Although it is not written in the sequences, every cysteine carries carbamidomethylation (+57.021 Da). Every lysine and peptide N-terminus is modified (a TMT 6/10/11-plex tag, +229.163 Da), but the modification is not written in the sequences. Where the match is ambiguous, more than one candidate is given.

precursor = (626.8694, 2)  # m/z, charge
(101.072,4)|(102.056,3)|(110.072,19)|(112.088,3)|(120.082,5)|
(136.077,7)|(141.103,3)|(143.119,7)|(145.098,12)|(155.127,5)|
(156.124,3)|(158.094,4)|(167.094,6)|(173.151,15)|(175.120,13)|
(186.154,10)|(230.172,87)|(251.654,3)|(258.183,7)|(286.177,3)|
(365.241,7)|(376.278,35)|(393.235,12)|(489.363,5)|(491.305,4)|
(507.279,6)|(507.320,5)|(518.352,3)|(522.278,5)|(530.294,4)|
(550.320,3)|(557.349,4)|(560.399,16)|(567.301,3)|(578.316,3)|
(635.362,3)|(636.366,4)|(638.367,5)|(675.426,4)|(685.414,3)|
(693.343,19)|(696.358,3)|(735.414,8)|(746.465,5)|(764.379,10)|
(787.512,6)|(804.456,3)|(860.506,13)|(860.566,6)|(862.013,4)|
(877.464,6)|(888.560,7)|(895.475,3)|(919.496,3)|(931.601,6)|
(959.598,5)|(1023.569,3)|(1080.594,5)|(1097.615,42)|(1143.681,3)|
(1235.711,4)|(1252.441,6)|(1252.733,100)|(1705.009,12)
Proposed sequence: YNADALK - 99%
Mods: only the fixed ones
Formula: C51[13C]8H95N11[15N]2O16
Theoretical neutral mass: 1251.7229 Da
Cleavages seen: 6 of 6
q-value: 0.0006
From protein: Zinc-carboxypeptidase (H16_A1107, Q0KCM3)
Order not shown by the fragments: none
Fragment ions:
(101.072,4) = ?|(102.056,3) = ?|(110.072,19) = ?|(112.088,3) = ?|(120.082,5) = ?|
(136.077,7) = imm(Y)|(141.103,3) = ?|(143.119,7) = ?|(145.098,12) = ?|(155.127,5) = ?|
(156.124,3) = ?|(158.094,4) = ?|(167.094,6) = ?|(173.151,15) = ?|(175.120,13) = ?|
(186.154,10) = ?|(230.172,87) = tag ion|(251.654,3) = ?|(258.183,7) = ?|(286.177,3) = ?|
(365.241,7) = a1+|(376.278,35) = y1+|(393.235,12) = b1+|(489.363,5) = y2+|(491.305,4) = ?|
(507.279,6) = b2+|(507.320,5) = ?|(518.352,3) = ?|(522.278,5) = ?|(530.294,4) = ?|
(550.320,3) = a3+|(557.349,4) = ?|(560.399,16) = y3+|(567.301,3) = ?|(578.316,3) = b3+|
(635.362,3) = ?|(636.366,4) = ?|(638.367,5) = ?|(675.426,4) = y4+|(685.414,3) = ?|
(693.343,19) = b4+|(696.358,3) = ?|(735.414,8) = ?|(746.465,5) = y5+|(764.379,10) = b5+|
(787.512,6) = ?|(804.456,3) = ?|(860.506,13) = y6+|(860.566,6) = ?|(862.013,4) = ?|
(877.464,6) = b6+|(888.560,7) = ?|(895.475,3) = ?|(919.496,3) = ?|(931.601,6) = ?|
(959.598,5) = ?|(1023.569,3) = ?|(1080.594,5) = ?|(1097.615,42) = ?|(1143.681,3) = ?|
(1235.711,4) = ?|(1252.441,6) = ?|(1252.733,100) = prec+|(1705.009,12) = ?

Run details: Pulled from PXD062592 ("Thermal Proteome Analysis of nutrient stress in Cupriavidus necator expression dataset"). The sample was obtained from Cupriavidus necator H16. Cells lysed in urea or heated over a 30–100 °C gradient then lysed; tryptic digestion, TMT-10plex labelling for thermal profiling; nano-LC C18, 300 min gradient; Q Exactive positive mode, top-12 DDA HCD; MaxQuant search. The sample: strain: H16; material: cells. Digestion of the proteins employed trypsin. The mass spectrometer was Q Exactive. Note that fragments of known charge are reported as if singly charged.